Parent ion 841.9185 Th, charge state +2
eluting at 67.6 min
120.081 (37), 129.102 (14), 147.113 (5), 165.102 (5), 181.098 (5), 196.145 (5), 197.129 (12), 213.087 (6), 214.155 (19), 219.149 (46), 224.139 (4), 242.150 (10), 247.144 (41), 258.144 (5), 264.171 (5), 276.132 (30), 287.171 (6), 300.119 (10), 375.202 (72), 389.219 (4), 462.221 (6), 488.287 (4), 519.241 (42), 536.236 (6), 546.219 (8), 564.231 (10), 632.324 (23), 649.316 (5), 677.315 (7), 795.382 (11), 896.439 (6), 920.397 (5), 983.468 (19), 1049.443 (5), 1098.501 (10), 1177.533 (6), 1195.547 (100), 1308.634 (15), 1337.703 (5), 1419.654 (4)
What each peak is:
- y1, 147.113
- y4, 462.221
- y5, 519.241
- y6, 632.324
- y7, 795.382
- y8, 896.439
- y9, 983.468
- y10, 1098.501
- y11, 1195.547
- y12, 1308.634
- b2, 247.144
- b3, 375.202
- b4, 488.287
- y1-H2O, 129.102
- y2-H2O, 258.144
- y11-H2O, 1177.533
- y13-NH3, 1419.654
- a2, 219.149
- int PD, 213.087
- int QL-CO, 214.155
- int QL, 242.150
- int FQ, 276.132
- int PDS, 300.119
- int FQL, 389.219
- int PDSTY, 564.231
- int PDSTYI, 677.315
- immonium F, 120.081
Putative peptide: VFQLPDSTYIGGEEK - very high, 99%
Modifications: none
Elemental formula: C76H115N17O26
Cleavages seen: 11 of 14
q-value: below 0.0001
Protein match: oxoglutarate dehydrogenase (succinyl-transferring) (DPMN_024570, A0A9D4LPE3)
Position in protein: 42-56
Precursor neutral mass: 1681.822 Da
Order not shown by the fragments: V1-F2, G12-E14

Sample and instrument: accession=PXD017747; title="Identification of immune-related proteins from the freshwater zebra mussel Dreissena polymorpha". The specimen is from Dreissena polymorpha. Protease for the digest: trypsin. The peptides were measured on Q Exactive HF.